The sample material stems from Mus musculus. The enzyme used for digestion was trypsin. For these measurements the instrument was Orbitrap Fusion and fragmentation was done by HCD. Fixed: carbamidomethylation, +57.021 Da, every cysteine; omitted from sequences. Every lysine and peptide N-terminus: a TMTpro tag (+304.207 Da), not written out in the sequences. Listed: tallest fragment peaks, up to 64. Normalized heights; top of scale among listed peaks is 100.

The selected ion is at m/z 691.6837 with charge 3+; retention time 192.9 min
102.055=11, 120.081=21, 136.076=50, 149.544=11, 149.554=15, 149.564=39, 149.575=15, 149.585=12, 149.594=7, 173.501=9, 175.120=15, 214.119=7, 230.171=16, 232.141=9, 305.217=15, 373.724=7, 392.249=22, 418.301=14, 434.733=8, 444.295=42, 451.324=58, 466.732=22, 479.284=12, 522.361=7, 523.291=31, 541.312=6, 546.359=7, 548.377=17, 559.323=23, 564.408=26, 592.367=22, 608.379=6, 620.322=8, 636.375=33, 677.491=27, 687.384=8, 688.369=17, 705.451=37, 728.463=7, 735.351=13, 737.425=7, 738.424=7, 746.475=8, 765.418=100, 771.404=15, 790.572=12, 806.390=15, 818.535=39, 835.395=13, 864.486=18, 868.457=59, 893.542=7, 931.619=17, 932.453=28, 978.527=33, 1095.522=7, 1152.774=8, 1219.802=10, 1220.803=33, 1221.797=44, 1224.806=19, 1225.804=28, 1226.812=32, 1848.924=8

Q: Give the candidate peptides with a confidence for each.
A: SMLEVNYPM[+15.9949]EN[+0.9840]GIVR
Match confidence: 98%
Other contenders: n/a

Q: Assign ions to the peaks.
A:
  765.418 b4+
  868.457 y8-CH4SO+
  136.076 Y immonium
  444.295 y4+
  636.375 b3+
  978.527 b6+
  523.291 b2+
  932.453 y8+
  559.323 y5+
  392.249 b1+
  466.732 y8++
  864.486 b5+
  688.369 y6+
  175.120 y1+
  305.217 intact tag
  771.404 y7-CH4SO+
  835.395 y7+
  102.055 E immonium
  434.733 y8-CH4SO++
  1095.522 y9+
  737.425 a4+
  608.379 a3+

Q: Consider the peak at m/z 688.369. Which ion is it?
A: Identity of m/z 688.369: y6+ - the last 6 residues (ENGIVR), charge 1+.

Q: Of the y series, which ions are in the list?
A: y1, y4, y5, y6, y7, y8 and y9.

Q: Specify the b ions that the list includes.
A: b1, b2, b3, b4, b5 and b6.

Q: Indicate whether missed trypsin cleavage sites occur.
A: Missed cleavages: none.